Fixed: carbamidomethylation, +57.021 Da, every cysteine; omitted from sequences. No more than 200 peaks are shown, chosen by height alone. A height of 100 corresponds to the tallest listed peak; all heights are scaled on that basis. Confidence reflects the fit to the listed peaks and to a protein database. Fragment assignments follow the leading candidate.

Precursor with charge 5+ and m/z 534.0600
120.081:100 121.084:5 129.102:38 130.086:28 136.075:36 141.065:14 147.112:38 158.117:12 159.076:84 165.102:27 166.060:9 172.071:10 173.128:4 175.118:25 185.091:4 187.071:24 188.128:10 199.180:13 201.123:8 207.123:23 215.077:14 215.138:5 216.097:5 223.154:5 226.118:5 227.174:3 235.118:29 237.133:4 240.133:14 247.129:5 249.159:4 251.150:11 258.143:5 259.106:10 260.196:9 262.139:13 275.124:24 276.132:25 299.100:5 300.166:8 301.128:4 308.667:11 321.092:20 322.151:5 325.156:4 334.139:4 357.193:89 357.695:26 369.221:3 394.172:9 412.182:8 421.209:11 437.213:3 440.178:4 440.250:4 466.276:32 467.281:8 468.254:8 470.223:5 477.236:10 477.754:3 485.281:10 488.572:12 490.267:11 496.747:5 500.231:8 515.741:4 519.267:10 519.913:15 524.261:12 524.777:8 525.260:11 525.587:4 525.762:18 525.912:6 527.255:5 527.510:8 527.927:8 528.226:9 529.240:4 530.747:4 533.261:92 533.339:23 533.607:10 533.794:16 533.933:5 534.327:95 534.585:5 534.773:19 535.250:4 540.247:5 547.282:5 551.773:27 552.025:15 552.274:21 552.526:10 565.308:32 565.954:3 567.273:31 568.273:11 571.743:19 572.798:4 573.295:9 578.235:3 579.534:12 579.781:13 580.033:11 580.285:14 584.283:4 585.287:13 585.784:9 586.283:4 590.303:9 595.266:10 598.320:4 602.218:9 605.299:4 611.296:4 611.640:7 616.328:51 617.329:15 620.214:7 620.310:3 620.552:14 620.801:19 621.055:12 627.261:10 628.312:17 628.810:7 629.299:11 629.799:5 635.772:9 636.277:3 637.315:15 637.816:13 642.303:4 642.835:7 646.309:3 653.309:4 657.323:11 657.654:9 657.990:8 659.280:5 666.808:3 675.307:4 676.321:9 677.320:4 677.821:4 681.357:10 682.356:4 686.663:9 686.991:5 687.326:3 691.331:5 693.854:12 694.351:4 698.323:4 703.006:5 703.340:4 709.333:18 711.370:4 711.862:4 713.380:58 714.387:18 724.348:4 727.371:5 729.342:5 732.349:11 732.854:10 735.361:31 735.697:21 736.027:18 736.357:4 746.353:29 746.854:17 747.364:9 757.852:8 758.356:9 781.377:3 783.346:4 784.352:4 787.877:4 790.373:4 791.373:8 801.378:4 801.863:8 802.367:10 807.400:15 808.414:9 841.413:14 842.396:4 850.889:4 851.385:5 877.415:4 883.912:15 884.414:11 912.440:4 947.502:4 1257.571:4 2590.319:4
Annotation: 147.11 [y(1)] | 262.14 [y(2)] | 616.33 [y(6)] | 308.67 [y(6)²⁺] | 713.38 [y(7)] | 357.19 [y(7)²⁺] | 642.84 [y(12)²⁺] | 711.37 [y(13)²⁺] | 565.95 [y(15)³⁺] | 611.64 [y(16)³⁺] | 657.32 [y(17)³⁺] | 703.01 [y(18)³⁺] | 735.36 [y(19)³⁺] | 187.07 [b(2)] | 334.14 [b(3)] | 129.10 [y(1)-H2O] | 130.09 [y(1)-NH3] | 598.32 [y(6)-H2O] | 850.89 [b(14)-H2O²⁺] | 851.39 [b(14)-NH3²⁺] | 159.08 [a(2)] | 240.13 [internal-GTV-H2O] | 258.14 [internal-GTV] | 322.15 [internal-SPH] | 412.18 [internal-HHH] | 470.22 [internal-PGTVD] | 500.23 [internal-QPHH] | 567.27 [internal-PPGTVD] | 783.35 [internal-PHHHHH] | 120.08 [immonium F] | 121.08 [immonium F+i] | 357.70 [y(7)²⁺+i] | 568.27 [internal-PPGTVD+i] | 617.33 [y(6)+i] | 657.65 [y(17)³⁺+i] | 657.99 [y(17)³⁺+2i] | 703.34 [y(18)³⁺+i] | 714.39 [y(7)+i] | 735.70 [y(19)³⁺+i] | 736.03 [y(19)³⁺+2i] | 736.36 [y(19)³⁺+3i] | 784.35 [internal-PHHHHH+i]
Peptide: DAFQPHHHHHHHLSPHPPGTVDK as its M+1 isotope
Conf.: high
Not ruled out: none close
Chemical formula: C119H165N41O31 | Bond coverage: 13 of 22 | Protein: E3 ubiquitin-protein ligase CBL (CBL, P22681) | Protein positions: 31-53 | Organism: Homo sapiens | Precursor neutral mass: 2665.264 Da (M+1 peak)

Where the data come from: The sample originates from Homo sapiens. Recorded for this sample: run type: fraction series; strain: HEK293; material: cells; dose: 1 mg peptide; fraction: 04. The proteins had been digested by trypsin. Fragmented by HCD.